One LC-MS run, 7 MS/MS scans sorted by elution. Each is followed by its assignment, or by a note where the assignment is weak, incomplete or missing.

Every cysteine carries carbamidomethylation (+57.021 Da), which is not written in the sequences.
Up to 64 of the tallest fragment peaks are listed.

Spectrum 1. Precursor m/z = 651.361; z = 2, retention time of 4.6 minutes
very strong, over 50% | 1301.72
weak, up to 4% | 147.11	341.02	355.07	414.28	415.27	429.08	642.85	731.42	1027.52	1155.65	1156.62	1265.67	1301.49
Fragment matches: 147.11 -> y1 +K, 1027.52 -> b10, 642.85 -> precursor-NH3^2+, 1301.72 -> precursor
ID: SVREVEVNGGKK
Confidence in the match: 60%
Close rivals: anything else (40%)
Neutral mass: 1300.707 Da

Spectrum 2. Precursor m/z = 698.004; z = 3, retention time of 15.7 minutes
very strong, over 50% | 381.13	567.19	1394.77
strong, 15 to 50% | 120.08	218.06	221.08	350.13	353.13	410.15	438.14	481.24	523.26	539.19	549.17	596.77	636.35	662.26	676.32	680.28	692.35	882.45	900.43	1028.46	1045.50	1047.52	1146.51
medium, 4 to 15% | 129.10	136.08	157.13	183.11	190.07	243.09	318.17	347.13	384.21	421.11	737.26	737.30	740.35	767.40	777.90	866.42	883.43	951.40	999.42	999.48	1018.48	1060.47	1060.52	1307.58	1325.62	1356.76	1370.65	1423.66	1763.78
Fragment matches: 767.40 -> y6, 384.21 -> y6^2+, 882.45 -> y7 +D, 1045.50 -> y8 +Y, 1307.58 -> y10 +DF, 900.43 -> b8, 1047.52 -> b9 +F, 1325.62 -> b11 +YD, 129.10 -> y1-H2O, 1028.46 -> y8-NH3, 183.11 -> b2-NH3, 883.43 -> b8-NH3, 120.08 -> Imm-F
ID: KAQQTIDDFYDNYNTKK
Confidence in the match: 90%
Neutral mass: 2090.990 Da

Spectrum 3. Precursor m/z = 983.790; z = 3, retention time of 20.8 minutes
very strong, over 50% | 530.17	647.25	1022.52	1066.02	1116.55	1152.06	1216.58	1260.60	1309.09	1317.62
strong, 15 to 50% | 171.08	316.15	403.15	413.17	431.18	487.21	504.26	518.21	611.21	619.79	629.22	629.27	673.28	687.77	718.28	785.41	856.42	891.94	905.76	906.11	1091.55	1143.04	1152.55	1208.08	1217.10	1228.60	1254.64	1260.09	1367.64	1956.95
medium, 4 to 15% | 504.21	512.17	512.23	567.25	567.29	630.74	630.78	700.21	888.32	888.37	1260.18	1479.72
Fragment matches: 504.26 -> y4, 1091.55 -> y9, 1228.60 -> y10 +H, 785.41 -> y13^2+ +NVQ, 856.42 -> y15^2+ +AA, 891.94 -> y16^2+ +A, 1956.95 -> y18 +SS, 1066.02 -> y20^2+ +SS, 1116.55 -> y21^2+ +T, 1152.06 -> y22^2+ +A, 1216.58 -> y23^2+ +E, 1260.09 -> y24^2+ +S, 1317.62 -> y25^2+ +D, 316.15 -> b3 +TDV, 431.18 -> b4 +D, 518.21 -> b5 +S, 647.25 -> b6 +E, 718.28 -> b7 +A, 1143.04 -> y22-H2O^2+, 1208.08 -> y23-NH3^2+, 1309.09 -> y25-NH3^2+, 413.17 -> b4-H2O, 888.37 -> b9-H2O, 1260.60 -> y24^2+ M+1
ID: TDVDSEATSSSSAAANVQHLNNFVSNQR
Confidence in the match: 90%
Neutral mass: 2948.348 Da

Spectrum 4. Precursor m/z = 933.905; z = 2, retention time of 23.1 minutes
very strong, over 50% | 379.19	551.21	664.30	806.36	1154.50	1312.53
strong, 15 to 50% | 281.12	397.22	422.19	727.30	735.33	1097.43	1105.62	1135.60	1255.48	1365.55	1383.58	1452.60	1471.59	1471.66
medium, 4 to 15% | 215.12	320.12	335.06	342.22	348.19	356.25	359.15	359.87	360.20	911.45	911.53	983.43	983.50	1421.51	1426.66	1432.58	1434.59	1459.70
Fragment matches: 551.21 -> y4, 664.30 -> y5 +L, 735.33 -> y6 +A, 806.36 -> y7 +A, 1097.43 -> y9 +CM, 1312.53 -> y12 +GTG, 1383.58 -> y13 +A, 1365.55 -> y13-H2O, 1452.60 -> y14-H2O, 727.30 -> y14-NH3^2+, 379.19 -> b4-H2O
ID: [Gln->pyro-Glu]-QAITSAGTGCMAALDCEK
Confidence in the match: 90%
Neutral mass: 1865.795 Da

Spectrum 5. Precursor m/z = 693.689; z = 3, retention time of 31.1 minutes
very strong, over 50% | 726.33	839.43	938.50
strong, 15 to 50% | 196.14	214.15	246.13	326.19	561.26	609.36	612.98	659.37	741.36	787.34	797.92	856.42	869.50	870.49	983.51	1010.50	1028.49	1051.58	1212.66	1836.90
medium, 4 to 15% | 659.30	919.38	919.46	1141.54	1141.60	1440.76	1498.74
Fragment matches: 726.33 -> y6, 839.43 -> y7 +L, 938.50 -> y8 +V, 1051.58 -> y9 +I, 919.46 -> y16^2+, 983.51 -> y17^2+ +Q, 1028.49 -> b9, 1141.60 -> b10 +I, 561.26 -> y5-H2O, 1010.50 -> b9-H2O, 214.15 -> a2
ID: LQKEDVDEAIVLFEESSK
Confidence in the match: 90%
Neutral mass: 2078.045 Da

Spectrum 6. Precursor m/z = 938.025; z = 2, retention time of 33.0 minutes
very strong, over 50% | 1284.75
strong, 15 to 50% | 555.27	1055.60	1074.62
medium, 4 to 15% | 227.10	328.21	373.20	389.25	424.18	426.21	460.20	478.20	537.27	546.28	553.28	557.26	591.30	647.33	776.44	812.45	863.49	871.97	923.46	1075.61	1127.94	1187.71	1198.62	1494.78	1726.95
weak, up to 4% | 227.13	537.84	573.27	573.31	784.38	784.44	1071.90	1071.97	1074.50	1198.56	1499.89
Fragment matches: 389.25 -> y3 +TLR, 1074.62 -> y10, 1187.71 -> y11 +I, 1284.75 -> y12 +P, 591.30 -> b6, 647.33 -> y6-NH3, 460.20 -> b5-H2O
ID: STSTTLPIPSILSSTTLR
Confidence in the match: 60%
Close rivals: anything else (40%)
Neutral mass: 1874.035 Da

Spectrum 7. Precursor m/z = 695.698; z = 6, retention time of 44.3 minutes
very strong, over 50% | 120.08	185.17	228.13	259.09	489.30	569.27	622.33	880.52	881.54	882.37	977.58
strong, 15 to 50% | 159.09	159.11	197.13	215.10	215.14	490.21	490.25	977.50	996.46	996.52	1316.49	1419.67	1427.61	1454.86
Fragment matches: 880.52 -> y8, 977.58 -> y9 +P, 489.30 -> y9^2+, 882.37 -> b7, 977.50 -> b17^2+, 159.09 -> Imm-W
ID: SENWHDLLKPVITFSSVEEFWGIYNSIPPANQLPLK
Confidence in the match: 60%
Close rivals: anything else (40%)
Neutral mass: 4168.144 Da

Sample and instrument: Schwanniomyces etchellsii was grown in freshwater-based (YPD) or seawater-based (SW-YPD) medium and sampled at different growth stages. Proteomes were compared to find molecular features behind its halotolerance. Protease for the digest: trypsin. Recorded on TripleTOF 6600+.